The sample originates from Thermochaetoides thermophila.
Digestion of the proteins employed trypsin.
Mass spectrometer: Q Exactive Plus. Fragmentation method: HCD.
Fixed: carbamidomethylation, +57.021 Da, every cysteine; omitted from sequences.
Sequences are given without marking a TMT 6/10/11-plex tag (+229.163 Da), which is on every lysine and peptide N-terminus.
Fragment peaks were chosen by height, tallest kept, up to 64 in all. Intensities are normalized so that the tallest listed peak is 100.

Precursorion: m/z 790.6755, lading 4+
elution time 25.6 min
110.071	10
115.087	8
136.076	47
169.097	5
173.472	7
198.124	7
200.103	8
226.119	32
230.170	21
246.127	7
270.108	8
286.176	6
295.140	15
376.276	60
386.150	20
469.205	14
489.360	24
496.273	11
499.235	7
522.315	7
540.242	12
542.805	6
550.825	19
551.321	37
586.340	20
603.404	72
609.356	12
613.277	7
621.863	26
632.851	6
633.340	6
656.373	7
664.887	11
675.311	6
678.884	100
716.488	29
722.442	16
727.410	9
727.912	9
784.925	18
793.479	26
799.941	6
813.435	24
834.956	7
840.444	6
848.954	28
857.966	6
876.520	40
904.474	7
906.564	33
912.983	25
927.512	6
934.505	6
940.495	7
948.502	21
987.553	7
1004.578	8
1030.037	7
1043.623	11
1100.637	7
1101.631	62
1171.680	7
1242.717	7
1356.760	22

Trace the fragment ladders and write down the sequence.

At charge 4+, a precursor m/z of 790.6755 gives a neutral mass of 3158.673 Da.

y ions in order from the C-terminus, measured from water plus a proton (19.018):
y1 376.276: +357.258 = K(+229.16)
y2 489.360: +113.084 = L/I
y3 603.404: +114.044 = N
y4 716.488: +113.084 = L/I
y5 876.520: +160.032 = C(+57.02)
y6 1004.578: +128.058 = Q
y7 1101.631: +97.053 = P
Interval from the last y ion to the full peptide (MH+): 2058.05 = an open gap

Take a proton (1.007) as the start and read the b series from the N-terminus:
b2 496.273: +495.266 = a gap, perhaps E + H, after taking off the terminal +229.16
b3 609.356: +113.083 = L/I
b4 722.442: +113.086 = L/I
b5 793.479: +71.037 = A
b6 906.564: +113.085 = L/I
b7 1043.623: +137.059 = H
b8 1100.637: +57.014 = G
b9 1171.680: +71.043 = A
b10 1242.717: +71.037 = A
b11 1356.760: +114.043 = N

Across the two ladders, b 1356.760 to the complement of y 1101.631: 702.30 = an open gap

Partial sequence: [495.266 Da]LLALHGAAN[702.30 Da]PQCLNLK. Read L as L or I.

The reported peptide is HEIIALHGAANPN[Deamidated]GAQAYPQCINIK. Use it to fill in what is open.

The gap of 495.266 is [TMT6plex]-HE, calculated 495.264.
The gap of 702.30 is PN[Deamidated]GAQAY, calculated 702.297.
Peptide mass: 3158.670 Da (calculated).

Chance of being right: 98%
Identified fragments:
- 110.071: imm H
- 136.076: imm Y
- 198.124: PQ-CO internal
- 200.103: AQ internal
- 226.119: PQ internal
- 230.170: intact tag
- 270.108: PN[Deamidated]G internal
- 376.276: y1
- 386.150: PQC internal
- 469.205: PN[Deamidated]GAQ internal
- 489.360: y2
- 496.273: b2
- 499.235: PQCI internal
- 522.315: b7(2+)
- 540.242: PN[Deamidated]GAQA internal
- 542.805: y7-NH3(2+)
- 550.825: b8(2+)
- 551.321: y7(2+)
- 586.340: b9(2+)
- 603.404: y3
- 609.356: b3
- 613.277: PQCIN internal
- 621.863: b10(2+)
- 632.851: y8(2+)
- 678.884: b11(2+)
- 716.488: y4
- 722.442: b4
- 727.410: b12(2+)
- 727.912: b12(2+) 13C
- 784.925: b13(2+)
- 793.479: b5
- 813.435: b14(2+)
- 840.444: b15-NH3(2+)
- 848.954: b15(2+)
- 876.520: y5
- 904.474: b16-NH3(2+)
- 906.564: b6
- 912.983: b16(2+)
- 948.502: b17(2+)
- 987.553: y6-NH3
- 1004.578: y6
- 1030.037: b18(2+)
- 1043.623: b7
- 1100.637: b8
- 1101.631: y7
- 1171.680: b9
- 1242.717: b10
- 1356.760: b11